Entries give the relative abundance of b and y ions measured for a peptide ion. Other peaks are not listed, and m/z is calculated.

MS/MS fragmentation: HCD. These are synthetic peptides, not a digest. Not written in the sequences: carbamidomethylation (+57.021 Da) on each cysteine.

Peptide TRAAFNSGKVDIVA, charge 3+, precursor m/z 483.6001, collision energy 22
189.123 4 y2
400.230 2 b4
467.249 1 b9++
516.783 4 b10++
547.299 4 b5
574.296 19 b11++
630.838 100 b12++
661.342 4 b6
680.373 26 b13++
701.419 1 y7
748.374 3 b7
788.451 1 y8
805.395 2 b8
933.490 1 b9

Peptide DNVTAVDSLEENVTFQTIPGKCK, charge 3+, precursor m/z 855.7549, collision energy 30
147.113 9 y1
230.077 97 b2
307.143 14 y2
329.146 18 b3
430.193 9 b4
492.260 4 y4
501.230 8 b5
589.313 100 y5
590.313 40 y10++
702.397 8 y6
803.444 9 y7
925.969 5 y16++
931.503 5 y8
983.483 8 y17++
1033.017 7 y18++
1078.571 9 y9
1119.060 9 y20++
1179.619 13 y10
1392.730 5 y12

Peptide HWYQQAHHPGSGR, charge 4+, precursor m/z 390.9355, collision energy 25
175.119 15 y1
237.127 100 y5++
305.656 7 y6++
308.137 6 b4++
319.172 6 y3
324.146 28 b2
374.186 30 y7++
376.194 38 y4
409.704 28 y8++
473.247 81 y5
473.734 19 y9++
487.209 16 b3
544.744 14 b8++
610.306 20 y6
615.267 24 b4
814.363 5 b6
951.422 14 b7

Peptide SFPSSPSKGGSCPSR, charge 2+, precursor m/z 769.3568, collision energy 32
175.119 4 y1
235.108 5 b2
516.748 5 y10++
560.264 15 y11++
652.307 100 y13++
720.309 16 y7
1032.489 27 y10
1119.521 5 y11
1206.553 5 y12
1303.606 21 y13

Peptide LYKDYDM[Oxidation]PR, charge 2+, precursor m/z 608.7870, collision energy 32
175.119 41 y1
272.172 13 y2
277.155 15 b2
419.207 29 y3
470.713 93 y7++
534.234 16 y4
552.245 45 y8++
697.297 41 y5
798.367 6 b6
812.324 100 y6
940.419 59 y7
1103.483 8 y8

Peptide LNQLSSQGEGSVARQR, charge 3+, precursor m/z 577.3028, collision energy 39
175.119 13 y1
228.134 19 b2
265.662 1 y4++
303.178 5 y2
315.196 1 y5++
356.193 15 b3
358.712 1 y6++
387.222 20 y7++
451.744 3 y8++
459.279 1 y3
469.277 1 b4
480.254 19 y9++
530.316 1 y4
544.284 12 y10++
587.800 28 y11++
629.384 1 y5
631.316 100 y12++
687.858 49 y13++
716.416 1 y6
751.887 21 y14++
773.438 5 y7
808.909 11 y15++
902.480 1 y8
959.502 3 y9
1200.585 1 b12
1261.624 1 y12